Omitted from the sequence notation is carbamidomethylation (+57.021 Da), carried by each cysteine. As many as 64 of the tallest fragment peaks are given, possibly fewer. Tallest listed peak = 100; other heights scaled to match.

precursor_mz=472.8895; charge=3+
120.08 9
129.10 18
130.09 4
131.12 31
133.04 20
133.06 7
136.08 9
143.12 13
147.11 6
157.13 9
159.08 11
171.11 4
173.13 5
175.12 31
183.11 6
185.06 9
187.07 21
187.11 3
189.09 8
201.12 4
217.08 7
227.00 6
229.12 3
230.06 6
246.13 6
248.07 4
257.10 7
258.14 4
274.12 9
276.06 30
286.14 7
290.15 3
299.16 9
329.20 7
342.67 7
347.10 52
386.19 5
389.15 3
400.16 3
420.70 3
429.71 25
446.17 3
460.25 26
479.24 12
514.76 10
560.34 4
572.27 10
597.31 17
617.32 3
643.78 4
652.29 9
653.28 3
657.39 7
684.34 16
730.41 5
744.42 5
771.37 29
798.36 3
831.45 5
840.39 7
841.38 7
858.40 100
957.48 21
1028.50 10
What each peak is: y1 (175.12), y2 (290.15), y4 (460.25), y5 (597.31), y5^2+ (299.16), y6 (684.34), y6^2+ (342.67), y7 (771.37), y7^2+ (386.19), y8 (858.40), y8^2+ (429.71), y9 (957.48), y9^2+ (479.24), y10 (1028.50), y10^2+ (514.76), y11^2+ (572.27), y12^2+ (652.29), b2 (274.12), b3 (389.15), y8-H2O (840.39), y8-NH3 (841.38), y8-H2O^2+ (420.70), y12-NH3^2+ (643.78), a2 (246.13), int. AV-CO (143.12), int. N(deam)A-CO (159.08), int. AV (171.11), int. N(deam)A (187.07), int. VS (187.11), int. LD-CO (201.12), int. LD (229.12), int. CN(deam)-CO (248.07), int. AVS (258.14), int. CN(deam) (276.06), int. N(deam)AV (286.14), int. CN(deam)A (347.10), int. CN(deam)AV (446.17), imm(C(cam)) (133.04)
Match: ICN(deam)AVSSSHGLDR - 0.99
Monoisotopic mass: 1415.6463 Da; Matched intensity: 74%; Source protein: Histone acetyltransferase KAT6A (KAT6A, Q92794); Position in protein: 32-44; Protein's organism: Homo sapiens; Measured neutral mass: 1415.647 Da; Order not fixed by the main ion series: G10-L11

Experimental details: Species: Homo sapiens. The peptides come from proteins digested with trypsin. MS instrument: Orbitrap Exploris 480 | fragmentation: HCD.